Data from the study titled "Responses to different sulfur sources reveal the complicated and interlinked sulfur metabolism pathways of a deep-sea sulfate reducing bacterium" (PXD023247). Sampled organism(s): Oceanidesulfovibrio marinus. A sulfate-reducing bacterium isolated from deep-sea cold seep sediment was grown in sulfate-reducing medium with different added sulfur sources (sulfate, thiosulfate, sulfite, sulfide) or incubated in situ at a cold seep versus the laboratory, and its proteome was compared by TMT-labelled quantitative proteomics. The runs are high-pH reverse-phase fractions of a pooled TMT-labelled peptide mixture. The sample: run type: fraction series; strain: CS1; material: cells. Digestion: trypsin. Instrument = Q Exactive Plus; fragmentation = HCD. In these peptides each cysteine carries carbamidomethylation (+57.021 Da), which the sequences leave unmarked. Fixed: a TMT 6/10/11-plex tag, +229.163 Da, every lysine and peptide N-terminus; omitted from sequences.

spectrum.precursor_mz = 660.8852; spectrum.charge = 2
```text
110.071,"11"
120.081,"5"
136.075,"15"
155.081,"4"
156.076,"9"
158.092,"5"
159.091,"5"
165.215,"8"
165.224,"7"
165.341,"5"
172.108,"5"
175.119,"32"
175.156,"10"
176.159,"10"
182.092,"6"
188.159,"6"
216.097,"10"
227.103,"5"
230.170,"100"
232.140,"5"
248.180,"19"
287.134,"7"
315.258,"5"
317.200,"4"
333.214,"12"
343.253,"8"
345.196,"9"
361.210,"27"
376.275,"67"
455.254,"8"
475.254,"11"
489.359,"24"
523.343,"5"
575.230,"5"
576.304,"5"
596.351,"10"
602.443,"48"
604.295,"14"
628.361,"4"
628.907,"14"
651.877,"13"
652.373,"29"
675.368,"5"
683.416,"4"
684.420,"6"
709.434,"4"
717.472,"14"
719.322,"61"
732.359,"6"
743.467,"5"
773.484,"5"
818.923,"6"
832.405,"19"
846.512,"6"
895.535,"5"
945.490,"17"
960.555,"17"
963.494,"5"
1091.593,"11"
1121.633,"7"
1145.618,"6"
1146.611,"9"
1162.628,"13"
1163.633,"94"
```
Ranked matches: {"MNEDIIK": "almost certain"}
Modifications: only the fixed ones
Explained intensity: 52%
Observed mass: 1319.756 Da
Order not shown by the fragments: none
Peak labels: 376.275 -> y1, 489.359 -> y2, 602.443 -> y3, 717.472 -> y4, 846.512 -> y5, 960.555 -> y6, 361.210 -> b1, 475.254 -> b2, 604.295 -> b3, 719.322 -> b4, 832.405 -> b5, 945.490 -> b6, 333.214 -> a1, 576.304 -> a3, 651.877 -> p-H2O++, 652.373 -> p-NH3++, 230.170 -> cleaved tag